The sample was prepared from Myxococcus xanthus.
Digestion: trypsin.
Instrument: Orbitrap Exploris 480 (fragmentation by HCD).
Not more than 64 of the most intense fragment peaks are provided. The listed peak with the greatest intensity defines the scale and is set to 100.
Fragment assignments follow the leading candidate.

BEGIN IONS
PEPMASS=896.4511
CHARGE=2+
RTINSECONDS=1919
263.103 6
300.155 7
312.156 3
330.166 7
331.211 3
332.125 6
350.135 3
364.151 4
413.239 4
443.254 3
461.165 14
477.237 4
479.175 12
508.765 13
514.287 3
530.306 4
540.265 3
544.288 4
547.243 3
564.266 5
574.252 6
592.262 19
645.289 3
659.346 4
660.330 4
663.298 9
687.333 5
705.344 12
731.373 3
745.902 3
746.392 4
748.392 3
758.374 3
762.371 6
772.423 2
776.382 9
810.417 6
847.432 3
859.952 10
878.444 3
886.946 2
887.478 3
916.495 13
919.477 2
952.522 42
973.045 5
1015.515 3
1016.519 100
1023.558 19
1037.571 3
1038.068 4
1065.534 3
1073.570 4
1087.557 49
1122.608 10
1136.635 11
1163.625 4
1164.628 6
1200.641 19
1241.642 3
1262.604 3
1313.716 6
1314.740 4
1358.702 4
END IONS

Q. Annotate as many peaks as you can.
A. 331.211 y3+, 530.306 y5+, 659.346 y6+, 772.423 y7+, 919.477 y8+, 1016.519 y9+, 508.765 y9++, 1087.557 y10+, 544.288 y10++, 1200.641 y11+, 1313.716 y12+, 263.103 b2+, 350.135 b3+, 479.175 b4+, 592.262 b5+, 705.344 b6+, 776.382 b7+, 1262.604 b11+, 952.522 y9-CH4SO+, 1023.558 y10-CH4SO+, 332.125 b3-H2O+, 461.165 b4-H2O+, 574.252 b5-H2O+, 687.333 b6-H2O+, 758.374 b7-H2O+, 564.266 a5+, 748.392 a7+, 312.156 internal SEL-H2O, 330.166 internal SEL, 364.151 internal FSE, 443.254 internal SELL, 477.237 internal FSEL

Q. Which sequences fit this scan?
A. DFSELLAPM[Oxidation]LEAQGVR, probability 0.99

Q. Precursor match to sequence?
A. Theoretical m/z 896.4509; mass error +0.2 ppm.

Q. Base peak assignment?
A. The ion y9+ accounts for m/z 1016.519: the last 9 residues (PMLEAQGVR), charge 1+.

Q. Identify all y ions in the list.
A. y3, y5, y6, y7, y8, y9, y10, y11 and y12.